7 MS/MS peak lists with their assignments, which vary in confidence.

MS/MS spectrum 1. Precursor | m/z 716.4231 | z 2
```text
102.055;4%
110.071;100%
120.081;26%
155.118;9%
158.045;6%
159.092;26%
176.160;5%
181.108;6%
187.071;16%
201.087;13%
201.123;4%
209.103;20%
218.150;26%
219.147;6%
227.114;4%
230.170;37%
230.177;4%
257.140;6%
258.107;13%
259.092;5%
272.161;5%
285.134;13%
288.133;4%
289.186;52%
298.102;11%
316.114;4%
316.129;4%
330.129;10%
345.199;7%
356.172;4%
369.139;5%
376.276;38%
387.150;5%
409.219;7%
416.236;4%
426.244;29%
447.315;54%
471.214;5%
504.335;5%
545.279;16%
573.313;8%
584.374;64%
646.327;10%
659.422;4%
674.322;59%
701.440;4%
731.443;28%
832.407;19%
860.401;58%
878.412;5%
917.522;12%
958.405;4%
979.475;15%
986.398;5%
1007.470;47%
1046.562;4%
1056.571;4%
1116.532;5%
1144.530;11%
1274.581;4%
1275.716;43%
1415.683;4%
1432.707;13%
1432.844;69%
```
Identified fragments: no ion series assigned
Plausible peptides: no confident match

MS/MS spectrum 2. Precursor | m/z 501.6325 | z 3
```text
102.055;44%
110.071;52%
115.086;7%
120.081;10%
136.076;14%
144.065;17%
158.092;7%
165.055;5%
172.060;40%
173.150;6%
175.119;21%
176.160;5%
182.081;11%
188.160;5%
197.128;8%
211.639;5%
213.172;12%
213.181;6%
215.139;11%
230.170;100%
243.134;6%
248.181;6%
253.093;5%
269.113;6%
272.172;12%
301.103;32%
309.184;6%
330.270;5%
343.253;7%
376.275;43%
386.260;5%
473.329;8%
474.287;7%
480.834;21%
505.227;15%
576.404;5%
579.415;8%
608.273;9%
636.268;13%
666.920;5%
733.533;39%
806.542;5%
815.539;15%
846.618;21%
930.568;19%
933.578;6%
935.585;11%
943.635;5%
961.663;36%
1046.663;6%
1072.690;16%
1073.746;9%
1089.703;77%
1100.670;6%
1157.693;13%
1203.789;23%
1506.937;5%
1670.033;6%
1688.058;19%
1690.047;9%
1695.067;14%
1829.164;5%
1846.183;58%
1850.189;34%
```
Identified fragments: no ion series assigned
Plausible peptides: no peptide assigned

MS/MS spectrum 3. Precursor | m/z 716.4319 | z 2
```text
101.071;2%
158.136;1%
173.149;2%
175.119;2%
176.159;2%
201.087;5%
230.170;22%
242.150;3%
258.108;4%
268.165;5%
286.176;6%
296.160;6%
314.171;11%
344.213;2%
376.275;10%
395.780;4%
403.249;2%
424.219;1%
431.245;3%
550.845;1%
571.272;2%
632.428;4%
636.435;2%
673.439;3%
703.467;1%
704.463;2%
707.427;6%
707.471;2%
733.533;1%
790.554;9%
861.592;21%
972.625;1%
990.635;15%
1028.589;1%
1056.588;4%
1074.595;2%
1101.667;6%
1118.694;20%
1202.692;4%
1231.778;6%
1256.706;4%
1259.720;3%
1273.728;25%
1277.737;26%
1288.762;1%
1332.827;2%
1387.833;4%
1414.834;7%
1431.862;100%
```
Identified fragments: 376.275: y1 +K[+229.1629]; 733.533: y2 +K[+229.1629]; 790.554: y3 +G; 861.592: y4 +A; 990.635: y5 +E; 1118.694: y6 +Q; 1231.778: y7 +I; 1332.827: y8 +T; 201.087: b2 +[+42.0106]-GT; 314.171: b3 +I; 571.272: b5 +QE; 1056.588: b8 +AGK[+229.1629]; 972.625: y5-18; 1101.667: y6-17; 550.845: y6-18^2+; 296.160: b3-18; 424.219: b4-18; 286.176: a3; 1028.589: a8; 707.427: precursor-18^2+; 1431.862: precursor; 258.108: int(EAG); 101.071: imm(Q); 230.170: tag ion
Plausible peptides:
1. [+42.0106]-GTIQEAGK[+229.1629]K[+229.1629] | 0.99
Mass error: -0.4 ppm; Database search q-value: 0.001

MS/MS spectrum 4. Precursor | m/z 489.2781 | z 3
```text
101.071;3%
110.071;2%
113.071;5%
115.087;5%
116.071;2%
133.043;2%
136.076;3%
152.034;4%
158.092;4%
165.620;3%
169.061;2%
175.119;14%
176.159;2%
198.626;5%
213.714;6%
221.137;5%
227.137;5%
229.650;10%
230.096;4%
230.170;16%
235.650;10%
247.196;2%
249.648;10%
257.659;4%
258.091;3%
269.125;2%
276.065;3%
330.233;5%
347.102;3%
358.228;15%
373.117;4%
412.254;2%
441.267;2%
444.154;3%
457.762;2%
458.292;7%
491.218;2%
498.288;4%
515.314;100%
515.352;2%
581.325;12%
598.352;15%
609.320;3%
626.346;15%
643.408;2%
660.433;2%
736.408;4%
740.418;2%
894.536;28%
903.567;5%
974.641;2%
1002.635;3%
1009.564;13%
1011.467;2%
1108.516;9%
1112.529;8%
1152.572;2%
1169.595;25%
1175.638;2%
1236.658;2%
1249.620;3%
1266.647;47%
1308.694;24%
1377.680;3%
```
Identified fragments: 175.119: y1 +R; 903.567: b5; 1002.635: b6 +V; 158.092: y1-17; 581.325: y8-18^2+; 974.641: a6; 133.043: imm(C(cam)); 230.170: tag ion
Plausible peptides:
1. [+229.1629]-GK[+229.1629]SATVC[+57.0215]ER | 0.55

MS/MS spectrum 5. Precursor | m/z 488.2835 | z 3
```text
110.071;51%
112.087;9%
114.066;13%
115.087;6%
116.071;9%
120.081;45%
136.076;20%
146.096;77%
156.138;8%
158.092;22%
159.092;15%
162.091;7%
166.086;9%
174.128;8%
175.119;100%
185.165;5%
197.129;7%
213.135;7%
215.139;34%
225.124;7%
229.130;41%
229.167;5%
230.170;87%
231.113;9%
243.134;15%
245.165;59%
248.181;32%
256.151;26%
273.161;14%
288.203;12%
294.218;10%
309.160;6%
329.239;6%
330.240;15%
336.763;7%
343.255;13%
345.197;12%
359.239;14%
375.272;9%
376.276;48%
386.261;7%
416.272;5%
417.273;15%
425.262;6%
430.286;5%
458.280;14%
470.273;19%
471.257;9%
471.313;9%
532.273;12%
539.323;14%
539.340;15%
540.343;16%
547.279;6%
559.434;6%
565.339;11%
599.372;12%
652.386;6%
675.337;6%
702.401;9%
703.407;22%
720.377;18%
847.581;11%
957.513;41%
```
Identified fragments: no ion series assigned
Plausible peptides: no confident match

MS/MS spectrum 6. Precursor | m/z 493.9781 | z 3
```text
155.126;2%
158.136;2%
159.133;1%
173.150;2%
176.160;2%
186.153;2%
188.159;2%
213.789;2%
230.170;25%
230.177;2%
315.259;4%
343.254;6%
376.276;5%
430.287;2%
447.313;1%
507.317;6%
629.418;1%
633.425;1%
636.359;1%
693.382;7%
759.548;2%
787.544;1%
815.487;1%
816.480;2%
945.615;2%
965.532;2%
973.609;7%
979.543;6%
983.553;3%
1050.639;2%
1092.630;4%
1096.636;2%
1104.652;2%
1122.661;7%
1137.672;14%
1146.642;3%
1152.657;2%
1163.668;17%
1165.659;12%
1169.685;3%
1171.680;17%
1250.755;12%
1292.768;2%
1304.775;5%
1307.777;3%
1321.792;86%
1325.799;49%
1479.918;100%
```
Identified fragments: 376.276: y1 +K[+229.1629]; 507.317: y2 +M; 636.359: y3 +E; 693.382: y4 +G; 1050.639: y5 +K[+229.1629]; 1137.672: y6 +S; 343.254: b1 +[+229.1629]-L; 430.287: b2 +S; 787.544: b3 +K[+229.1629]; 973.609: b5 +GE; 1104.652: b6 +M; 315.259: a1; 759.548: a3; 945.615: a5; 1479.918: precursor; 230.170: tag ion
Plausible peptides:
1. [+229.1629]-LSK[+229.1629]GEMK[+229.1629] | 0.90
Mass error: +1.7 ppm; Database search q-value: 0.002

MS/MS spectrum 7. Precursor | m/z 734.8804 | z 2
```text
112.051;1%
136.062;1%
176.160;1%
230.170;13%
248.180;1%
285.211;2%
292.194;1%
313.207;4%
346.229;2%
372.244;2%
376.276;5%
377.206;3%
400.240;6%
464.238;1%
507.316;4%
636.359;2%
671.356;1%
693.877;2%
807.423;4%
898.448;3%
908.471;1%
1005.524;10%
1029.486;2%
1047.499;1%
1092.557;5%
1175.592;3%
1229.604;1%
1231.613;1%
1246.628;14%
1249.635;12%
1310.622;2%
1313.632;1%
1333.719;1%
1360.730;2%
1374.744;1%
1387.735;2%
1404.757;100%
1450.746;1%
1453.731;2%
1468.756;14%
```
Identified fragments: 376.276: y1 +K[+229.1629]; 507.316: y2 +M; 636.359: y3 +E; 807.423: y5 +GN; 908.471: y6 +T; 1005.524: y7 +P; 1092.557: y8 +S; 377.206: b1 +[+229.1629]-M[+15.9949]; 464.238: b2 +S; 400.240: b2-64; 898.448: b7-64; 1029.486: b8-64; 1468.756: precursor; 230.170: tag ion
Plausible peptides:
1. [+229.1629]-M[+15.9949]SPTGNEMK[+229.1629] | 0.90
Mass error: -0.3 ppm; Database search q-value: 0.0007

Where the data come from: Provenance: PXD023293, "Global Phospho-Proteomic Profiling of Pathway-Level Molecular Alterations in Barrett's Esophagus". Material from Homo sapiens was analysed. The digestion used trypsin. Instrument = Q Exactive HF-X. Charge deconvolution was applied to those fragments whose charge was readable.